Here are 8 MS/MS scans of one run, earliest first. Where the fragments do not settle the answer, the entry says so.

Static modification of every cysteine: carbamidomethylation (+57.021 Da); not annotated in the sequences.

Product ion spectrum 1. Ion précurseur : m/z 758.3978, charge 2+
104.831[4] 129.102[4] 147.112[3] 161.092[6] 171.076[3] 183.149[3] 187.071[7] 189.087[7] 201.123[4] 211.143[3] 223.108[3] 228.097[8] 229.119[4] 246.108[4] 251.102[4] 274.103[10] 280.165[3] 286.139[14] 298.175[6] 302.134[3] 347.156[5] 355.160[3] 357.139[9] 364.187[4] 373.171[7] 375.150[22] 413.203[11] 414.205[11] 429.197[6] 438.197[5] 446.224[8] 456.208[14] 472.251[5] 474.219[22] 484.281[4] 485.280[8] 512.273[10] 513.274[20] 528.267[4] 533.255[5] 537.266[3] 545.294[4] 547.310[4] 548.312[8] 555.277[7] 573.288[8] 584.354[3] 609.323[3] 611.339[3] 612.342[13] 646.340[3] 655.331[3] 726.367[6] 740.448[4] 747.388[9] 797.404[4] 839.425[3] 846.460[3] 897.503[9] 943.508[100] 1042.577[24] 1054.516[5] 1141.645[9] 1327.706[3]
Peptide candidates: {"TSGEVVPVTLS(+27.99)EAAK": 0.40, "something else": 0.60}
Explained peaks:
104.831[4](?) 129.102[4](y1-H2O) 147.112[3](y1) 161.092[6](a2) 171.076[3](b2-H2O) 183.149[3](?) 187.071[7](int GE) 189.087[7](b2) 201.123[4](y2-NH3) 211.143[3](?) 223.108[3](?) 228.097[8](b3-H2O) 229.119[4](int EV) 246.108[4](b3) 251.102[4](?) 274.103[10](int SGE) 280.165[3](int PVT-H2O) 286.139[14](int GEV) 298.175[6](int PVT) 302.134[3](?) 347.156[5](a4) 355.160[3](?) 357.139[9](b4-H2O) 364.187[4](?) 373.171[7](int SGEV) 375.150[22](b4) 413.203[11](?) 414.205[11](?) 429.197[6](int LS(+27.99)EA) 438.197[5](?) 446.224[8](a5) 456.208[14](b5-H2O) 472.251[5](?) 474.219[22](b5) 484.281[4](?) 485.280[8](?) 512.273[10](?) 513.274[20](y10-NH3++) 528.267[4](?) 533.255[5](y5) 537.266[3](?) 545.294[4](a6) 547.310[4](?) 548.312[8](?) 555.277[7](b6-H2O) 573.288[8](b6) 584.354[3](?) 609.323[3](?) 611.339[3](?) 612.342[13](?) 646.340[3](y6) 655.331[3](int PVTLS(+27.99)E) 726.367[6](?) 740.448[4](?) 747.388[9](y7) 797.404[4](?) 839.425[3](?) 846.460[3](y8) 897.503[9](?) 943.508[100](y9) 1042.577[24](y10) 1054.516[5](?) 1141.645[9](y11) 1327.706[3](y13)

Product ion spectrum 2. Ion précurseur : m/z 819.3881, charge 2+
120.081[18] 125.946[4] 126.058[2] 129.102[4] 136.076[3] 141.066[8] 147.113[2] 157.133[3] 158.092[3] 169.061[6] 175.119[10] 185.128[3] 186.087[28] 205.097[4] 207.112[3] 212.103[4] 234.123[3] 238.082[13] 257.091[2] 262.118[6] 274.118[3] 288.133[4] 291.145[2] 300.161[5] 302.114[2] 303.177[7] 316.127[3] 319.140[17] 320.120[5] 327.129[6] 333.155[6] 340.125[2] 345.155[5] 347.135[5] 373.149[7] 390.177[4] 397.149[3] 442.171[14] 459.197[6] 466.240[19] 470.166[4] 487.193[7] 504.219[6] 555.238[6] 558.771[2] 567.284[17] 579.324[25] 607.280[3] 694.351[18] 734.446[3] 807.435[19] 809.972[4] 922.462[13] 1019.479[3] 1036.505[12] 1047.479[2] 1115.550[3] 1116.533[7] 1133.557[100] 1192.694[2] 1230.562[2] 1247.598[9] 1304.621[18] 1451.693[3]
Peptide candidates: {"ANFGNPNDLDIYQR isolated at M+1": 0.99}
Mods: none
Bond coverage: 12 of 13
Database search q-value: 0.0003
Explained peaks:
120.081[18](F immonium) 125.946[4](?) 126.058[2](?) 129.102[4](?) 136.076[3](Y immonium) 141.066[8](?) 147.113[2](?) 157.133[3](?) 158.092[3](a2) 169.061[6](b2-NH3) 175.119[10](y1) 185.128[3](?) 186.087[28](b2) 205.097[4](int FG) 207.112[3](?) 212.103[4](int NP) 234.123[3](int NF-CO) 238.082[13](?) 257.091[2](?) 262.118[6](int NF) 274.118[3](?) 288.133[4](?) 291.145[2](?) 300.161[5](?) 302.114[2](?) 303.177[7](y2) 316.127[3](b3-NH3) 319.140[17](int NFG) 320.120[5](?) 327.129[6](int PND) 333.155[6](b3) 340.125[2](?) 345.155[5](?) 347.135[5](?) 373.149[7](b4-NH3) 390.177[4](b4) 397.149[3](?) 442.171[14](?) 459.197[6](?) 466.240[19](y3) 470.166[4](?) 487.193[7](b5-NH3) 504.219[6](b5) 555.238[6](int PNDLD) 558.771[2](y9-NH3++) 567.284[17](y9++) 579.324[25](y4) 607.280[3](?) 694.351[18](y5) 734.446[3](?) 807.435[19](y6) 809.972[4](?) 922.462[13](y7) 1019.479[3](y8-NH3) 1036.505[12](y8) 1047.479[2](?) 1115.550[3](y9-H2O) 1116.533[7](y9-NH3) 1133.557[100](y9) 1192.694[2](?) 1230.562[2](y10-NH3) 1247.598[9](y10) 1304.621[18](y11) 1451.693[3](y12)

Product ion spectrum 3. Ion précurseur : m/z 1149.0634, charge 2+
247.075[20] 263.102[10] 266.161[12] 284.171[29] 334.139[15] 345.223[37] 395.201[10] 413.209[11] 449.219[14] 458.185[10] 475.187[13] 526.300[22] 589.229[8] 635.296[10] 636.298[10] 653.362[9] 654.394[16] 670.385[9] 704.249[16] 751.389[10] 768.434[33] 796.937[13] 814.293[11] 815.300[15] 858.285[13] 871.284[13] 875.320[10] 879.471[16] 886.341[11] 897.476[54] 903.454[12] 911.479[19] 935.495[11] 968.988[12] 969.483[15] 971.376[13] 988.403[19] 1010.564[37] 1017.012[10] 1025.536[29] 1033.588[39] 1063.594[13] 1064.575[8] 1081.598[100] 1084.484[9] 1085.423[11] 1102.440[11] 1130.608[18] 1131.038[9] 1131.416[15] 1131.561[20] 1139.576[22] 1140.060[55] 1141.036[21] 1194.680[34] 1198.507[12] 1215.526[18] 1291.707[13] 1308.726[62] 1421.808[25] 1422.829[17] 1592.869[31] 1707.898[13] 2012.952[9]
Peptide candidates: {"MDLDNDGNLNIAIENKLEHK isolated at M+1": 0.99}
Mods: none
Bond coverage: 16 of 19
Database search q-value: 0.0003
Explained peaks:
247.075[20](b2) 263.102[10](?) 266.161[12](y2-H2O) 284.171[29](y2) 334.139[15](?) 345.223[37](?) 395.201[10](y3-H2O) 413.209[11](y3) 449.219[14](?) 458.185[10](int DLDN) 475.187[13](b4) 526.300[22](y4) 589.229[8](b5) 635.296[10](?) 636.298[10](?) 653.362[9](?) 654.394[16](y5) 670.385[9](?) 704.249[16](b6) 751.389[10](?) 768.434[33](y6) 796.937[13](y14++) 814.293[11](?) 815.300[15](?) 858.285[13](b8-NH3) 871.284[13](?) 875.320[10](b8) 879.471[16](y7-H2O) 886.341[11](?) 897.476[54](y7) 903.454[12](?) 911.479[19](y16++) 935.495[11](?) 968.988[12](y17++) 969.483[15](y17++ M+1) 971.376[13](b9-NH3) 988.403[19](b9) 1010.564[37](y8) 1017.012[10](y18-NH3++) 1025.536[29](y18++) 1033.588[39](?) 1063.594[13](y9-H2O) 1064.575[8](y9-NH3) 1081.598[100](y9) 1084.484[9](?) 1085.423[11](b10-NH3) 1102.440[11](b10) 1130.608[18](?) 1131.038[9](?) 1131.416[15](?) 1131.561[20](?) 1139.576[22](?) 1140.060[55](precursor-NH3++) 1141.036[21](?) 1194.680[34](y10) 1198.507[12](b11-NH3) 1215.526[18](b11) 1291.707[13](y11-NH3) 1308.726[62](y11) 1421.808[25](y12) 1422.829[17](?) 1592.869[31](y14) 1707.898[13](y15) 2012.952[9](b18)

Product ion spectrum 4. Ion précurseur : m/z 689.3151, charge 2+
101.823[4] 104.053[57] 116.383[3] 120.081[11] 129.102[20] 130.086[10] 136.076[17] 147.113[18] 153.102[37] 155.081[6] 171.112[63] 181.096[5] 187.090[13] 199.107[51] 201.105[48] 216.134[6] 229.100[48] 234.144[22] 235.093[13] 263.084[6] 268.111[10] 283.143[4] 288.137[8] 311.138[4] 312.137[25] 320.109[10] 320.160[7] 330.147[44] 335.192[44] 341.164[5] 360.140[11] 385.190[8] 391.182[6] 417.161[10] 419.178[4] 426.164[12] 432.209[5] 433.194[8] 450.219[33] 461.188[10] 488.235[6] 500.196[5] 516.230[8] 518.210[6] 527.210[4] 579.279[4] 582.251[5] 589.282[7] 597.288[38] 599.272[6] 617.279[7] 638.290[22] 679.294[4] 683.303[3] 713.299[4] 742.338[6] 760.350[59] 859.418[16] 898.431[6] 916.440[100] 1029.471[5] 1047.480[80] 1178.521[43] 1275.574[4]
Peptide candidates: {"TPMMGVYFDTSK isolated at M+1": 0.99}
Mods: none
Bond coverage: 11 of 11
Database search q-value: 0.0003
Explained peaks:
101.823[4](?) 104.053[57](M immonium) 116.383[3](?) 120.081[11](F immonium) 129.102[20](y1-H2O) 130.086[10](y1-NH3) 136.076[17](Y immonium) 147.113[18](y1) 153.102[37](?) 155.081[6](?) 171.112[63](a2) 181.096[5](b2-H2O) 187.090[13](?) 199.107[51](b2) 201.105[48](int PM-CO) 216.134[6](y2-H2O) 229.100[48](int PM) 234.144[22](y2) 235.093[13](?) 263.084[6](?) 268.111[10](?) 283.143[4](int YF-CO) 288.137[8](int MGV) 311.138[4](int YF) 312.137[25](b3-H2O) 320.109[10](int MMG) 320.160[7](int GVY) 330.147[44](b3) 335.192[44](y3) 341.164[5](?) 360.140[11](int PMM) 385.190[8](?) 391.182[6](?) 417.161[10](int PMMG) 419.178[4](int MMGV) 426.164[12](int YFD) 432.209[5](y4-H2O) 433.194[8](y4-NH3) 450.219[33](y4) 461.188[10](b4) 488.235[6](?) 500.196[5](b5-H2O) 516.230[8](int PMMGV) 518.210[6](b5) 527.210[4](int YFDT) 579.279[4](y5-H2O) 582.251[5](?) 589.282[7](a6) 597.288[38](y5) 599.272[6](b6-H2O) 617.279[7](b6) 638.290[22](y11++) 679.294[4](int PMMGVY) 683.303[3](?) 713.299[4](?) 742.338[6](y6-H2O) 760.350[59](y6) 859.418[16](y7) 898.431[6](y8-H2O) 916.440[100](y8) 1029.471[5](y9-H2O) 1047.480[80](y9) 1178.521[43](y10) 1275.574[4](y11)

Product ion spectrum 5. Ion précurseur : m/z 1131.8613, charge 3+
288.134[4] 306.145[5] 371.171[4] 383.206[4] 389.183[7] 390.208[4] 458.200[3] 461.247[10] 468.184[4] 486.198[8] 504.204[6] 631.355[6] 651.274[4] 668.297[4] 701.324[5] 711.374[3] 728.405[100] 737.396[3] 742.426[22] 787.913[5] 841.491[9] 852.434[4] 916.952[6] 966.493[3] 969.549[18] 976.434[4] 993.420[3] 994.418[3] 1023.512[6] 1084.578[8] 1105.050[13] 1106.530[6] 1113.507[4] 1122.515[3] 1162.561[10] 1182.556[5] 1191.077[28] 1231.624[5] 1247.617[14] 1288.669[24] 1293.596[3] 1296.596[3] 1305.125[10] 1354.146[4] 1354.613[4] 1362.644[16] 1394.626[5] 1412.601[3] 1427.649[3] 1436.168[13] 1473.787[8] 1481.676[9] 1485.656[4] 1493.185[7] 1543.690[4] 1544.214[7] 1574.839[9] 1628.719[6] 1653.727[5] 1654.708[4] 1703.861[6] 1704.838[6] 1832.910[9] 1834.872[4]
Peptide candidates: {"GFTTNFDDLGDYNVEETGKGFDQIPGLASQR isolated at M+2": 0.90, "GFTTN(+0.98)FDDLGDYNVEETGKGFDQIPGLASQR isolated at M+1": 0.10}
Either deamidation, or the instrument picked a heavier isotope.
Mods: none
Bond coverage: 24 of 30
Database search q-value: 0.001
Explained peaks (best match):
288.134[4](b3-H2O) 306.145[5](b3) 371.171[4](?) 383.206[4](?) 389.183[7](b4-H2O) 390.208[4](y3) 458.200[3](?) 461.247[10](y4) 468.184[4](?) 486.198[8](?) 504.204[6](b5-NH3) 631.355[6](y6) 651.274[4](b6-NH3) 668.297[4](b6) 701.324[5](?) 711.374[3](y7-NH3) 728.405[100](y7) 737.396[3](y14++) 742.426[22](?) 787.913[5](y15++) 841.491[9](y8) 852.434[4](y16++) 916.952[6](y17++) 966.493[3](y18++) 969.549[18](y9) 976.434[4](?) 993.420[3](b9-H2O) 994.418[3](b9-NH3) 1023.512[6](y19++) 1084.578[8](y10) 1105.050[13](y20++) 1106.530[6](?) 1113.507[4](?) 1122.515[3](?) 1162.561[10](y21++) 1182.556[5](y22-NH3++) 1191.077[28](y22++) 1231.624[5](y11) 1247.617[14](y23++) 1288.669[24](y12) 1293.596[3](?) 1296.596[3](y24-NH3++) 1305.125[10](y24++) 1354.146[4](y25-NH3++) 1354.613[4](?) 1362.644[16](y25++) 1394.626[5](?) 1412.601[3](?) 1427.649[3](y26-NH3++) 1436.168[13](y26++) 1473.787[8](y14) 1481.676[9](?) 1485.656[4](?) 1493.185[7](y27++) 1543.690[4](y28++) 1544.214[7](?) 1574.839[9](y15) 1628.719[6](?) 1653.727[5](?) 1654.708[4](?) 1703.861[6](y16) 1704.838[6](?) 1832.910[9](y17) 1834.872[4](?)

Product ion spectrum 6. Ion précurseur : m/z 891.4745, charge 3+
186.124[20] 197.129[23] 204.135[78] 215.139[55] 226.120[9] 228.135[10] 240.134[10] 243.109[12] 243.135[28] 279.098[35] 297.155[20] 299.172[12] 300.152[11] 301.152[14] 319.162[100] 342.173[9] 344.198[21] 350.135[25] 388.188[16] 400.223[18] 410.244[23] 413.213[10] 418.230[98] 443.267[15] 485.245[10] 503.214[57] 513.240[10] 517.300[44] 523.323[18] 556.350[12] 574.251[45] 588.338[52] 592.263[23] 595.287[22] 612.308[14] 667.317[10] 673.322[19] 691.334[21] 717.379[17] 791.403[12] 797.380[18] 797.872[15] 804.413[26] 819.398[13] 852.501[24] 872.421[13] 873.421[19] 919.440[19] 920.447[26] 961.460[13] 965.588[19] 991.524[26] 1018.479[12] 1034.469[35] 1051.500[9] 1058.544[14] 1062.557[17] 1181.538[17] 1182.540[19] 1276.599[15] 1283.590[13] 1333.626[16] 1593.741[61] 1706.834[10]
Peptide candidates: {"IPVFVPAGAILPYGPQMEWSDQKK isolated at M+1": 0.90}
Mods: none
Bond coverage: 9 of 23
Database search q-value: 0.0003
Explained peaks:
186.124[20](?) 197.129[23](?) 204.135[78](?) 215.139[55](?) 226.120[9](?) 228.135[10](?) 240.134[10](?) 243.109[12](?) 243.135[28](?) 279.098[35](?) 297.155[20](?) 299.172[12](?) 300.152[11](?) 301.152[14](?) 319.162[100](?) 342.173[9](?) 344.198[21](?) 350.135[25](?) 388.188[16](?) 400.223[18](?) 410.244[23](?) 413.213[10](?) 418.230[98](?) 443.267[15](?) 485.245[10](?) 503.214[57](?) 513.240[10](?) 517.300[44](?) 523.323[18](?) 556.350[12](b5) 574.251[45](?) 588.338[52](?) 592.263[23](?) 595.287[22](?) 612.308[14](?) 667.317[10](y11++) 673.322[19](?) 691.334[21](?) 717.379[17](?) 791.403[12](y6) 797.380[18](y13++) 797.872[15](?) 804.413[26](?) 819.398[13](?) 852.501[24](b9) 872.421[13](?) 873.421[19](?) 919.440[19](?) 920.447[26](y7) 961.460[13](?) 965.588[19](b10) 991.524[26](?) 1018.479[12](?) 1034.469[35](y8-NH3) 1051.500[9](y8) 1058.544[14](y19++) 1062.557[17](?) 1181.538[17](?) 1182.540[19](?) 1276.599[15](y10) 1283.590[13](?) 1333.626[16](y11) 1593.741[61](y13) 1706.834[10](y14)

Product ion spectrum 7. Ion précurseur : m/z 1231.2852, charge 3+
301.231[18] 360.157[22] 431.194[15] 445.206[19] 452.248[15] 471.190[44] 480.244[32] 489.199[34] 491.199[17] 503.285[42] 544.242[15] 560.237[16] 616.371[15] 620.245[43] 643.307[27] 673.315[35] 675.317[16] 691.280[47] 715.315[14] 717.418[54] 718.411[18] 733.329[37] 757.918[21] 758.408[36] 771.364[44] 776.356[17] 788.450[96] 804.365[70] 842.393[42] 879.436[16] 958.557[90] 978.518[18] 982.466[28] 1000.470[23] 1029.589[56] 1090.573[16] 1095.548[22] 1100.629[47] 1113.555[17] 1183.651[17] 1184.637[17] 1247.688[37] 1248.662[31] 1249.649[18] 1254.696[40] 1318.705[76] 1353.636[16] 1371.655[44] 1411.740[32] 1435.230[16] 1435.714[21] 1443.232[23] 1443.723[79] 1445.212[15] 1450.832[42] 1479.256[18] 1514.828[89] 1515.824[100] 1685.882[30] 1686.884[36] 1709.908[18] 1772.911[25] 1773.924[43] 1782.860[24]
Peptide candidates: {"EIMDMLAPEGPVYQAGTLSGNPVAM(+15.99)AAGIATLDQLK isolated at M+3": 0.55, "EIMDMLAPEGPVYQAGTLSGN(+0.98)PVAM(+15.99)AAGIATLDQLK isolated at M+2": 0.30}
Either deamidation, or the instrument picked a heavier isotope.
Explained peaks (best match):
301.231[18](?) 360.157[22](int IMD) 431.194[15](int DMLA) 445.206[19](?) 452.248[15](?) 471.190[44](b4-H2O) 480.244[32](int PEGPV) 489.199[34](b4) 491.199[17](int IMDM) 503.285[42](y4) 544.242[15](?) 560.237[16](?) 616.371[15](y5) 620.245[43](b5) 643.307[27](int PEGPVY) 673.315[35](?) 675.317[16](?) 691.280[47](?) 715.315[14](b6-H2O) 717.418[54](y6) 718.411[18](?) 733.329[37](b6) 757.918[21](y15++) 758.408[36](?) 771.364[44](?) 776.356[17](?) 788.450[96](y7) 804.365[70](b7) 842.393[42](?) 879.436[16](?) 958.557[90](y9) 978.518[18](?) 982.466[28](?) 1000.470[23](?) 1029.589[56](y10) 1090.573[16](?) 1095.548[22](?) 1100.629[47](y11) 1113.555[17](y23-NH3++) 1183.651[17](?) 1184.637[17](?) 1247.688[37](y12) 1248.662[31](?) 1249.649[18](?) 1254.696[40](?) 1318.705[76](y13) 1353.636[16](?) 1371.655[44](?) 1411.740[32](?) 1435.230[16](?) 1435.714[21](?) 1443.232[23](y29++) 1443.723[79](y29++ M+1) 1445.212[15](?) 1450.832[42](y15-CH4SO) 1479.256[18](?) 1514.828[89](y15) 1515.824[100](y15 M+1) 1685.882[30](y17) 1686.884[36](y17 M+1) 1709.908[18](?) 1772.911[25](y18) 1773.924[43](y18 M+1) 1782.860[24](?)

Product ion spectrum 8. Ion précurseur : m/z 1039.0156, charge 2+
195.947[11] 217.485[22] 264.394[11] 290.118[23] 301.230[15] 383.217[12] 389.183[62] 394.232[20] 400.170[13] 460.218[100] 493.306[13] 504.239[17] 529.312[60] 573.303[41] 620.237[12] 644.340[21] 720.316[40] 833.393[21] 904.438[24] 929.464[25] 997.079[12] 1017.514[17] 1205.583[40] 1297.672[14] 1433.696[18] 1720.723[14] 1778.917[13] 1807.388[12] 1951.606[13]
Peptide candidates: {"(+27.99)-NFVALADLGMLAISENNEK": 0.90}
Mods: formylation on the N-terminus
Bond coverage: 12 of 18
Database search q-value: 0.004
Explained peaks:
195.947[11](?) 217.485[22](?) 264.394[11](?) 290.118[23](b2) 301.230[15](?) 383.217[12](?) 389.183[62](b3) 394.232[20](?) 400.170[13](?) 460.218[100](b4) 493.306[13](?) 504.239[17](y4) 529.312[60](?) 573.303[41](b5) 620.237[12](?) 644.340[21](b6) 720.316[40](y6) 833.393[21](y7) 904.438[24](y8) 929.464[25](b9) 997.079[12](?) 1017.514[17](y9) 1205.583[40](y11) 1297.672[14](?) 1433.696[18](y13) 1720.723[14](?) 1778.917[13](?) 1807.388[12](?) 1951.606[13](?)

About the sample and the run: Derived from Segatella baroniae B14. Sample details: strain: B14; material: cells; medium: M2-B. Enzyme: trypsin. For these measurements the instrument was Q Exactive HF and fragmentation was done by HCD.